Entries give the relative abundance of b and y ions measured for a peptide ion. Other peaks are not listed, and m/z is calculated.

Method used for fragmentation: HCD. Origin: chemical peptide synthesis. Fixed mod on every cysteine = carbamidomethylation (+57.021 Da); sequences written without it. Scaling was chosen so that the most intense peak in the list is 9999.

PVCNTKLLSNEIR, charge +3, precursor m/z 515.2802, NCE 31
175.119 2223 = y1;
197.128 2427 = b2;
288.203 2314 = y2;
350.676 294 = b6 2+;
357.159 740 = b3;
407.218 1562 = b7 2+;
417.246 331 = y3;
463.760 871 = b8 2+;
471.202 640 = b4;
486.795 464 = y8 2+;
507.276 685 = b9 2+;
531.289 1451 = y4;
572.250 915 = b5;
594.341 1506 = y10 2+;
618.321 7162 = y5;
628.819 620 = b11 2+;
674.356 9999 = y11 2+;
685.361 393 = b12 2+;
700.345 1094 = b6;
723.890 4763 = y12 2+;
731.405 5092 = y6;
813.429 520 = b7;
844.489 3325 = y7;
972.584 398 = y8

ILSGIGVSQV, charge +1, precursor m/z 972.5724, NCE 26
227.175 555 = b2;
246.145 1189 = y2;
314.207 359 = b3;
333.177 3906 = y3;
371.229 4323 = b4;
432.245 765 = y4;
484.313 3169 = b5;
489.267 4414 = y5;
541.334 4057 = b6;
602.351 1908 = y6;
640.403 9999 = b7;
659.372 2903 = y7;
727.435 2624 = b8;
746.404 5468 = y8;
855.493 3078 = b9;
859.488 568 = y9

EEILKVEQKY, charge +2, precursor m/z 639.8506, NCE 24
182.081 1556 = y1;
259.092 9999 = b2;
310.176 5214 = y2;
372.177 6303 = b3;
397.724 510 = y6 2+;
438.235 3144 = y3;
454.266 784 = y7 2+;
485.261 3066 = b4;
485.266 3066 = b8 2+;
510.808 5722 = y8 2+;
549.314 3598 = b9 2+;
567.277 2020 = y4;
575.329 2323 = y9 2+;
613.356 3496 = b5;
666.346 3940 = y5;
712.424 2198 = b6;
794.441 5327 = y6;
841.467 3159 = b7;
907.525 4899 = y7;
969.525 3447 = b8;
1020.609 2181 = y8;
1097.620 577 = b9

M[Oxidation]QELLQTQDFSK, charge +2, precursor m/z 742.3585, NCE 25
147.113 929 = y1;
234.145 2434 = y2;
276.101 9604 = b2;
381.213 1969 = y3;
405.144 9433 = b3;
427.206 114 = y7 2+;
483.748 81 = y8 2+;
496.240 2568 = y4;
518.228 7397 = b4;
540.290 123 = y9 2+;
604.812 132 = y10 2+;
624.299 2115 = y5;
631.312 3557 = b5;
668.841 192 = y11 2+;
725.346 9999 = y6;
759.371 1498 = b6;
853.405 7646 = y7;
860.418 549 = b7;
966.489 8276 = y8;
988.477 300 = b8;
1079.573 5722 = y9;
1103.504 420 = b9;
1208.616 5429 = y10;
1250.572 270 = b10;
1336.674 404 = y11

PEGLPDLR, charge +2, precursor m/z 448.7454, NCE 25
175.119 443 = y1;
227.103 3901 = b2;
250.645 186 = y4 2+;
284.124 2033 = b3;
288.203 9999 = y2;
397.208 4062 = b4;
400.219 341 = y7 2+;
500.283 5947 = y4;
609.288 3298 = b6;
613.367 330 = y5;
670.388 8002 = y6;
799.431 4238 = y7

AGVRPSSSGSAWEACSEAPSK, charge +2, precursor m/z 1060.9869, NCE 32
147.113 914 = y1;
234.145 1789 = y2;
331.198 9999 = y3;
384.235 1711 = b4;
402.235 3735 = y4;
572.281 494 = b12 2+;
618.309 1252 = y6;
636.802 1769 = b13 2+;
672.321 934 = b14 2+;
742.384 470 = b8;
752.336 413 = b15 2+;
778.340 760 = y7;
849.377 1152 = y8;
886.438 628 = b10;
957.475 1261 = b11;
978.420 678 = y9;
1143.554 1273 = b12;
1164.499 538 = y10;
1272.597 2649 = b13;
1343.634 1783 = b14;
1503.665 575 = b15;
1590.697 525 = b16;
1719.739 2900 = b17;
1737.738 450 = y17;
1790.776 4553 = b18;
1992.908 473 = y19

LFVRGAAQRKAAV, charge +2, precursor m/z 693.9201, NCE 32
261.160 1141 = b2;
500.296 1473 = b9 2+;
516.329 626 = b4;
564.343 1125 = b10 2+;
599.862 565 = b11 2+;
635.381 688 = b12 2+;
644.388 9999 = b6;
843.484 415 = b8;
871.511 1692 = y9

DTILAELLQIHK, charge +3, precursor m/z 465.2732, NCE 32
147.113 2588 = y1;
217.082 5610 = b2;
284.172 6274 = y2;
319.703 927 = y5 2+;
330.166 1169 = b3;
376.245 1593 = y6 2+;
397.256 3169 = y3;
440.766 1628 = y7 2+;
443.250 366 = b4;
476.285 5663 = y8 2+;
514.287 363 = b5;
525.314 4021 = y4;
532.827 4797 = y9 2+;
589.369 928 = y10 2+;
638.398 7670 = y5;
643.330 459 = b6;
751.482 5981 = y6;
880.525 5947 = y7;
951.562 9999 = y8;
1064.646 1533 = y9

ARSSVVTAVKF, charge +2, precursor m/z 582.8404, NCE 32
166.086 421 = y1;
228.146 157 = b2;
294.181 4108 = y2;
300.677 67 = b6 2+;
315.178 58 = b3;
351.201 514 = b7 2+;
386.719 436 = b8 2+;
393.250 431 = y3;
402.210 65 = b4;
436.253 110 = b9 2+;
464.287 83 = y4;
500.301 70 = b10 2+;
501.278 475 = b5;
565.334 327 = y5;
600.346 1182 = b6;
701.394 1532 = b7;
772.431 7289 = b8;
871.500 9999 = b9;
999.595 209 = b10

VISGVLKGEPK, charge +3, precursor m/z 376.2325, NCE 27
147.113 762 = y1;
213.160 1111 = b2;
244.166 5751 = y2;
279.666 45 = y5 2+;
336.208 477 = y6 2+;
357.213 776 = b4;
385.742 530 = y7 2+;
414.253 1352 = y8 2+;
430.230 1427 = y4;
457.769 9999 = y9 2+;
514.311 3737 = y10 2+;
558.325 2027 = y5;
770.477 289 = y7;
827.499 1037 = y8;
914.531 1329 = y9

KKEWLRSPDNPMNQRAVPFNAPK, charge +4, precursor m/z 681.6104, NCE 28
129.102 7948 = b2 2+;
147.113 804 = y1;
244.166 6777 = y2;
257.197 1321 = b2;
315.203 951 = y3;
337.187 162 = y6 2+;
386.240 511 = b3;
421.256 247 = b6 2+;
429.246 227 = y4;
464.772 130 = b7 2+;
490.594 215 = y13 3+;
564.320 91 = y10 2+;
570.812 2071 = b9 2+;
572.319 186 = b4;
621.341 145 = y11 2+;
627.656 215 = b15 3+;
627.833 972 = b10 2+;
651.336 221 = b16 3+;
673.367 2489 = y6;
676.359 223 = b11 2+;
680.346 588 = y18 3+;
684.358 1680 = b17 3+;
686.861 187 = y12 2+;
716.709 312 = b18 3+;
718.041 1072 = y19 3+;
735.388 1104 = y13 2+;
741.880 236 = b12 2+;
765.732 870 = b19 3+;
772.435 204 = y7;
780.067 3459 = y20 3+;
792.409 2262 = y14 2+;
798.901 219 = b13 2+;
803.746 2473 = b20 3+;
823.081 9999 = y21 3+;
827.425 2142 = b21 3+;
843.472 190 = y8;
849.923 123 = y15 2+;
859.776 332 = b22 3+;
862.930 178 = b14 2+;
865.780 7948 = y22 3+;
898.449 712 = y16 2+;
941.965 242 = y17 2+;
1026.034 603 = b17 2+;
1148.094 195 = b19 2+;
1205.116 265 = b20 2+

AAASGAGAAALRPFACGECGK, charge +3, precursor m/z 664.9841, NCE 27
143.081 3393 = b2;
147.113 431 = y1;
204.134 287 = y2;
214.119 1916 = b3;
301.151 1278 = b4;
358.172 808 = b5;
364.165 426 = y3;
429.209 756 = b6;
484.767 196 = b12 2+;
486.231 385 = b7;
550.229 212 = y5;
557.268 282 = b8;
591.263 604 = y10 2+;
628.305 294 = b9;
647.805 1348 = y11 2+;
683.324 2556 = y12 2+;
718.842 4155 = y13 2+;
754.361 2181 = y14 2+;
782.872 9999 = y15 2+;
818.390 3347 = y16 2+;
846.901 9106 = y17 2+;
890.417 8983 = y18 2+;
925.935 6098 = y19 2+;
961.454 466 = y20 2+;
1025.418 746 = y9

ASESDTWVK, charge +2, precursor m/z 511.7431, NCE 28
147.113 2459 = y1;
159.076 3711 = b2;
246.181 1598 = y2;
375.151 160 = b4;
432.261 1180 = y3;
432.709 226 = y7 2+;
476.225 1197 = y8 2+;
533.308 1634 = y4;
648.335 1832 = y5;
735.367 9999 = y6;
864.410 7963 = y7;
951.442 3213 = y8